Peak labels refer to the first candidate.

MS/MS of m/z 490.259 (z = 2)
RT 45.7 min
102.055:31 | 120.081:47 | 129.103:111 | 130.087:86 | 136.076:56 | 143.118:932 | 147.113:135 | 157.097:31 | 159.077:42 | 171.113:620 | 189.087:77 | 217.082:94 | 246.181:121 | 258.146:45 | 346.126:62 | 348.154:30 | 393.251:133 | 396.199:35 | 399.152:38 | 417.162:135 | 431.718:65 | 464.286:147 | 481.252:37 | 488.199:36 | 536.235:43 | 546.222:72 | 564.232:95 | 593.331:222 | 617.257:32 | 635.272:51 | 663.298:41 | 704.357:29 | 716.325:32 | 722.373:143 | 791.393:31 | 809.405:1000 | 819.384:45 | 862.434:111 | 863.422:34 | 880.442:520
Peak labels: 809.405 [y7], 143.118 [a2], 171.113 [b2], 880.442 [y8], 593.331 [y5], 464.286 [y4], 722.373 [y6], 147.113 [y1], 417.162 [internal ASEE], 393.251 [y3], 246.181 [y2], 129.103 [y1-H2O], 862.434 [y8-H2O], 217.082 [internal SE], 130.087 [y1-NH3], 189.087 [internal SE-CO], 431.718 [y8-H2O++], 346.126 [internal SEE], 120.081 [imm F], 258.146 [b3], 159.077 [internal AS], 481.252 [precursor-H2O++], 396.199 [y7-H2O++], 863.422 [y8-NH3], 716.325 [b7-H2O], 102.055 [imm E], 791.393 [y7-H2O], 348.154 [internal EAF], 704.357 [y6-H2O]
Candidate sequences:
- VASEEAFVK, 99%
Modified residues: none | Formula: C44H70N10O15 | Theoretical neutral mass: 978.5022 Da | Matched intensity: 90% | Bond coverage: 8 of 8 | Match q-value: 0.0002 | Source protein: Clathrin light chain B (CLTB, P09497) | Precursor neutral mass: 978.503 Da | Peptide ends: one end was not made by the enzyme | Order not shown by the fragments: none

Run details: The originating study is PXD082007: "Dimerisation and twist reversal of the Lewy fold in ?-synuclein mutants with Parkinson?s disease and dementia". Organism: Homo sapiens. Sample conditions: material: brain; extract: sarkosyl-insoluble fraction; method: label-free LC-MS/MS, Q Exactive Plus. Enzyme: trypsin. Fragmentation by HCD.